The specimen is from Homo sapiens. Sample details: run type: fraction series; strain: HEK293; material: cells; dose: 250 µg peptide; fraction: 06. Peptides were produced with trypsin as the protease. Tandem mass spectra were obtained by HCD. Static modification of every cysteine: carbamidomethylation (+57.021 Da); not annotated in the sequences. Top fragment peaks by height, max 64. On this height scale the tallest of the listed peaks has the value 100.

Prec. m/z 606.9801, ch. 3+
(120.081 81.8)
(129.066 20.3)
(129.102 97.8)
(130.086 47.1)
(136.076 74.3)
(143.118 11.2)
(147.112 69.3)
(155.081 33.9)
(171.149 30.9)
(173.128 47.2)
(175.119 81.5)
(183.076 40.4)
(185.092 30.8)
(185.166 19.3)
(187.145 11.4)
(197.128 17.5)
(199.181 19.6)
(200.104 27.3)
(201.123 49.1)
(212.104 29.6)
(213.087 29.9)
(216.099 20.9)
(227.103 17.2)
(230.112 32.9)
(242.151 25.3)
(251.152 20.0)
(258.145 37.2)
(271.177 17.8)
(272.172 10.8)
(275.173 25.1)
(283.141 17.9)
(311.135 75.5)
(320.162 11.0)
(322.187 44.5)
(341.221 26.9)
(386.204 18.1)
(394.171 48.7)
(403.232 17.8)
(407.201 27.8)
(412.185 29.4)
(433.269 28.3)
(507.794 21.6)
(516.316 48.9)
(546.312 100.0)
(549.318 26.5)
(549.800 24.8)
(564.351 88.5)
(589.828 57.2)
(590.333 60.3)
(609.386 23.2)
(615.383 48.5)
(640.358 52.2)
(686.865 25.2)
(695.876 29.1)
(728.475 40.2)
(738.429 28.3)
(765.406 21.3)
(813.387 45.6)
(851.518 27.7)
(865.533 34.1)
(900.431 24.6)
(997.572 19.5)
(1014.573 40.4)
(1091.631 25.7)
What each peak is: 147.112: y1+ +K | 275.173: y2+ +Q | 403.232: y3+ +Q | 516.316: y4+ +L | 615.383: y5+ +V | 728.475: y6+ +L | 865.533: y7+ +H | 433.269: y7++ | 1091.631: y9+ +PE | 546.312: y9++ | 589.828: y10++ +S | 640.358: y11++ +T | 183.076: b2+ +[Gln->pyro-Glu]-QA | 311.135: b3+ +Q | 412.185: b4+ +T | 129.102: y1-H2O+ | 130.086: y1-NH3+ | 258.145: y2-NH3+ | 386.204: y3-NH3+ | 695.876: y12-NH3++ | 394.171: b4-H2O+ | 155.081: a2+ | 283.141: a3+ | 341.221: int. VLQ | 590.333: y10++ 13C
Assignment: [Gln->pyro-Glu]-QAQTQTSPEHLVLQQK
ID confidence: 0.99
Modifications: cyclisation to pyroglutamate on the N-terminus; Elemental formula: C78H127N23O27; Share of listed intensity explained: 47%; Protein match: Cip1-interacting zinc finger protein (CIZ1, Q9ULV3); Organism: Homo sapiens
Probable co-eluting peptide: VVYLEHVVVR (2+, m/z 606.86): 175.119: y1+ | 609.386: y5+ | 738.429: y6+ | 851.518: y7+ | 1014.573: y8+